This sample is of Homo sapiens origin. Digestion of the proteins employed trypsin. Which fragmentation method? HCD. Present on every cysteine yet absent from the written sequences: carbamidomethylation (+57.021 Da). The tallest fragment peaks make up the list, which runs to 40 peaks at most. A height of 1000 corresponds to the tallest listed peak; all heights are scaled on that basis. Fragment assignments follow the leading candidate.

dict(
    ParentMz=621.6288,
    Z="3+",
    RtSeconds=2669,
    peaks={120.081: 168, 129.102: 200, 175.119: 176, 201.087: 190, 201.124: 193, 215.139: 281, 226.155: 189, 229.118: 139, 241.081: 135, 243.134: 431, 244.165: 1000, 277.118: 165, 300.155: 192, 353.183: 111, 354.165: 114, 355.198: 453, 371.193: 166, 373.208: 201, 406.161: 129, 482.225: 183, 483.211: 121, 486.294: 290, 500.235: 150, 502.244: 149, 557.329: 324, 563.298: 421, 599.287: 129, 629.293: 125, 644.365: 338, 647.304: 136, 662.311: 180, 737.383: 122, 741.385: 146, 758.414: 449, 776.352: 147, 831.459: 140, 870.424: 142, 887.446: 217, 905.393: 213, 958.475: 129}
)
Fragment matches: Imm-F = 120.081, y1-H2O = 129.102, internal-EA = 201.087, internal-Q(deam)L-CO = 215.139, y2-H2O = 226.155, b2-NH3 = 241.081, internal-Q(deam)L = 243.134, y2 = 244.165, internal-EF = 277.118, b3-H2O = 353.183, b3-NH3 = 354.165, y3-H2O = 355.198, b3 = 371.193, y3 = 373.208, internal-EFE = 406.161, b4-H2O = 482.225, b4-NH3 = 483.211, y4 = 486.294, b4 = 500.235, y5 = 557.329, b5-H2O = 629.293, y6 = 644.365, b5 = 647.304, y7-NH3 = 741.385, y7 = 758.414, b6 = 776.352, y8-NH3 = 870.424, y8 = 887.446, b7 = 905.393, y9 = 958.475
Interpretation: QQ(deam)LEFEEAENSALEPK
Estimated confidence: 0.95
Alternatives: Q(deam)QLEFEEAENSALEPK (confidence 0.05)
Localization is not certain.
Modified residues: deamidation on Q2
Molecular formula: C80H123N19O32
Calculated monoisotopic mass: 1861.8582 Da
Mass error: +3.4 ppm
Cleavages seen: 12 of 15
Protein match: Disintegrin and metalloproteinase domain-containing protein 21 (ADAM21, Q9UKJ8)